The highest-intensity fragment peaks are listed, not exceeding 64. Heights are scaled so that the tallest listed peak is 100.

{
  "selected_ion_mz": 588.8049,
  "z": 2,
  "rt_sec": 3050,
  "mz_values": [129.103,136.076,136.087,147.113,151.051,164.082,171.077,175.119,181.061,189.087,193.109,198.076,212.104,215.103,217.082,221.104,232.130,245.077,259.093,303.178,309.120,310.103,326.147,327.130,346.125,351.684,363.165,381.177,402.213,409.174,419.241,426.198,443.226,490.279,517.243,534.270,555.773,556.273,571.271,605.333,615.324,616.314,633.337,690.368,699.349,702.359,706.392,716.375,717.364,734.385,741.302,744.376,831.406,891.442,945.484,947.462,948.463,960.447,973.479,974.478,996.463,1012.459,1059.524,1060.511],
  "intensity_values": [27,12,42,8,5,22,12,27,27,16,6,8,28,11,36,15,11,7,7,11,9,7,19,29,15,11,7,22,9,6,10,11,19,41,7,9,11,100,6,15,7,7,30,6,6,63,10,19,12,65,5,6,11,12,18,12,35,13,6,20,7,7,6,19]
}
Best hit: KGFSNVTPNNV (prob. 99%)
Modified residues: none | Elemental formula: C51H81N15O17 | Theoretical neutral mass: 1175.5935 Da | Intensity explained: 25% | Bonds covered: 5 of 10 | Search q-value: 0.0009 | Termini: one end was not made by the enzyme | Residues whose order the peaks leave open: K1-N5, P8-N9
Interpreted peaks:
* 232.13 = y2
* 443.23 = y4
* 534.27 = b5
* 633.34 = b6
* 734.39 = b7
* 945.48 = b9
* 1059.52 = b10
* 215.10 = y2-NH3
* 426.20 = y4-NH3
* 973.48 = y9-H2O
* 402.21 = b4-H2O
* 517.24 = b5-NH3
* 615.32 = b6-H2O
* 616.31 = b6-NH3
* 716.38 = b7-H2O
* 717.36 = b7-NH3
* 706.39 = a7
* 326.15 = internal PNN

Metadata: Sample from Bombyx mori. Digest: trypsin. MS2 spectra: HCD, acquired on Orbitrap Exploris 480.